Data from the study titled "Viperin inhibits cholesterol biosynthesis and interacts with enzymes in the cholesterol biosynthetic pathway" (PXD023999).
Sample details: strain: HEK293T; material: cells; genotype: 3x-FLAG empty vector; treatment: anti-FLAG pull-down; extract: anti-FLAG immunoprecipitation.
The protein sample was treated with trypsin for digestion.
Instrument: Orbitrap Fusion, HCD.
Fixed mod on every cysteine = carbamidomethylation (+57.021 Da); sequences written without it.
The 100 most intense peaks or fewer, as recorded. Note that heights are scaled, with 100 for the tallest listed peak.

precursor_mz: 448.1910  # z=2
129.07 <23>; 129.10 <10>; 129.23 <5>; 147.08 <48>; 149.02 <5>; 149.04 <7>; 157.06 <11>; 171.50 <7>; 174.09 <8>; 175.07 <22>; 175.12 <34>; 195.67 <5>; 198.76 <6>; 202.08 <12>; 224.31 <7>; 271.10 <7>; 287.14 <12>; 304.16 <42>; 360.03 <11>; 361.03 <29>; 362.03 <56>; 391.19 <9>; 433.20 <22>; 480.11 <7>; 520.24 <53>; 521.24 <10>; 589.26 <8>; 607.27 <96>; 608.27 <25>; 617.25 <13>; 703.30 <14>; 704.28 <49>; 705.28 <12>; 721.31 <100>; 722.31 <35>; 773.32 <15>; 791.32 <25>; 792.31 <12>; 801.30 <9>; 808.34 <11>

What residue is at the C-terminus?
Residue: arginine (R).

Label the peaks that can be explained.
147.08 [a(2)+] | 157.06 [b(2)-H2O+] | 174.09 [int. SN-CO] | 175.07 [b(2)+] | 175.12 [y(1)+] | 202.08 [int. SN] | 271.10 [b(3)-H2O+] | 287.14 [y(2)-NH3+] | 304.16 [y(2)+] | 433.20 [y(3)+] | 520.24 [y(4)+] | 521.24 [y(4)+ M+1] | 589.26 [y(5)-H2O+] | 607.27 [y(5)+] | 608.27 [y(5)+ M+1] | 703.30 [y(6)-H2O+] | 704.28 [y(6)-NH3+] | 705.28 [y(6)-NH3+ M+1] | 721.31 [y(6)+] | 722.31 [y(6)+ M+1] | 791.32 [y(7)-NH3+] | 808.34 [y(7)+]

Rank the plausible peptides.
SSNSSEER (confidence 0.99)

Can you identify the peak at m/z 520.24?
Ion: y(4)+. m/z: 520.24. Corresponds to the last 4 residues (SEER), charge 1+.

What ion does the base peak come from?
The identity of the m/z 721.31 peak is y(6)+: the last 6 residues (NSSEER), charge 1+.

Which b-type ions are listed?
b2.

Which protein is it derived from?
Pre-mRNA-splicing regulator WTAP (WTAP, Q15007), residues 313 to 320.